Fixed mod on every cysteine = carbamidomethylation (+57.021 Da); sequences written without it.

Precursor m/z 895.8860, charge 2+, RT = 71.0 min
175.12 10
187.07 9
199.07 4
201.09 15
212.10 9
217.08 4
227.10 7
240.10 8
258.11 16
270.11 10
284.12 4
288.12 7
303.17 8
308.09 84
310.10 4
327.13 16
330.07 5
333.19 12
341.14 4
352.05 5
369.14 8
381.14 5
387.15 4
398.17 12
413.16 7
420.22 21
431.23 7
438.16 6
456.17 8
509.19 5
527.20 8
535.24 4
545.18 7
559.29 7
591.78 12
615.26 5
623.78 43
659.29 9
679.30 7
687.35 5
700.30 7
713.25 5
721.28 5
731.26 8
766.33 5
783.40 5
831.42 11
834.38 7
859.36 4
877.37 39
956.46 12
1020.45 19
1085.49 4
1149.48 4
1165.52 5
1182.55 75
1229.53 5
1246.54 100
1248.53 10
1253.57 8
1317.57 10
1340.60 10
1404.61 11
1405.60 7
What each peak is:
175.12  y1 +R
303.17  y2 +Q
431.23  y3 +Q
559.29  y4 +Q
687.35  y5 +Q
834.38  y6 +M(+15.99)
1020.45  y8 +GE
1149.48  y9 +E
1246.54  y10 +P
623.78  y10^2+
1317.57  y11 +A
659.29  y11^2+
1404.61  y12 +S
187.07  b2 +EG
258.11  b3 +A
387.15  b4 +E
1085.49  y9-64
1182.55  y10-64
1229.53  y10-17
615.26  y10-17^2+
1253.57  y11-64
1340.60  y12-64
240.10  b3-18
369.14  b4-18
456.17  b5-18
527.20  b6-18
270.11  internal AES-18
284.12  internal PEG
288.12  internal AES
413.16  internal PEGE
Shortlist:
#1 EGAESAPEGEM(+15.99)QQQQR (confidence 99%)
Modifications: oxidation on M11; Elemental formula: C69H111N23O31S; Theoretical neutral mass: 1789.7537 Da; Bond coverage: 13 of 15; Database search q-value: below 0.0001; Protein: Y-box-binding protein 1 (ybx1, B5DE31); Organism: Danio rerio; Residues whose order the peaks leave open: E1-G2, G9-E10

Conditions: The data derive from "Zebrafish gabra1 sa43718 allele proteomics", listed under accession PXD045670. The material is from Danio rerio. The sample: material: whole brain homogenate. Peptides were generated by digestion with trypsin. The instrument in this experiment was Q Exactive.